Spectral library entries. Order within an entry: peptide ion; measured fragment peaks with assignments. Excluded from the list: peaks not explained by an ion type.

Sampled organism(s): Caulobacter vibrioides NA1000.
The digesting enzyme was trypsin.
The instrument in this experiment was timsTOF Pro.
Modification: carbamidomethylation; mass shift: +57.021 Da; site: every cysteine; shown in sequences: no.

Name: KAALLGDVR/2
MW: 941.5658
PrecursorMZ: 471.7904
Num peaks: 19
254.149 5 b(3)-NH3
274.186 81 y(2)
356.263 17 a(4)
367.235 2 b(4)-NH3
369.250 3 int AALL
384.265 10 b(4)
399.225 9 y(8)-NH3++
429.209 6 y(4)-NH3
446.237 21 y(4)
497.340 5 b(5)
542.302 8 y(5)-NH3
559.320 69 y(5)
652.376 12 b(7)-NH3
669.394 33 b(7)
672.400 42 y(6)
743.435 93 y(7)
797.440 3 y(8)-NH3
814.477 100 y(8)
942.569 73 precursor
Match confidence: secure, 99%

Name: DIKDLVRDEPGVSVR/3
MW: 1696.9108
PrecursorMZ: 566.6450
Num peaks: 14
339.197 3 b(3)-H2O
369.259 3 int LVR
372.212 5 y(7)++
460.294 4 y(4)
472.239 4 b(4)
517.312 2 y(5)
528.301 9 y(14)+++
557.305 8 y(10)++
613.847 11 y(11)++
743.399 4 y(7)
1341.713 62 y(12)
1452.778 4 y(13)-NH3
1469.810 100 y(13)
1697.913 96 precursor
Match confidence: secure, 98%

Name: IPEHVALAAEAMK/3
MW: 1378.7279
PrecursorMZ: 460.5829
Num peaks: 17
308.169 35 int HVA
346.152 15 int PEH-H2O
349.188 26 y(3)
364.159 34 int PEH
449.250 14 a(4)
463.225 36 int PEHV
477.245 31 b(4)
534.267 43 int PEHVA
549.267 59 y(5)
576.314 14 b(5)
617.313 15 b(12)++
620.303 98 y(6)
633.828 24 y(12)++
647.353 21 b(6)
733.393 24 y(7)
804.427 82 y(8)
1040.547 100 y(10)
Match confidence: secure, 99%

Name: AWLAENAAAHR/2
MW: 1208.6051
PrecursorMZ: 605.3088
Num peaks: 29
230.128 8 a(2)
258.123 34 b(2)
300.169 2 int WL
366.183 2 y(3)-NH3
371.207 27 b(3)
383.215 12 y(3)
386.167 2 int AENA
414.248 2 a(4)
420.208 5 y(8)++
428.216 2 int LAEN
442.244 10 b(4)
454.253 16 y(4)
467.747 2 y(9)-H2O++
525.290 16 y(5)
560.777 3 y(10)-H2O++
569.790 8 y(10)++
571.284 6 b(5)
622.309 3 y(6)-NH3
639.333 42 y(6)
728.373 2 a(7)
750.364 3 y(7)-H2O
751.343 4 y(7)-NH3
756.363 4 b(7)
768.371 46 y(7)
821.406 3 y(8)-H2O
822.382 13 y(8)-NH3
839.410 100 y(8)
935.478 6 y(9)-NH3
952.496 68 y(9)
Match confidence: secure, 99%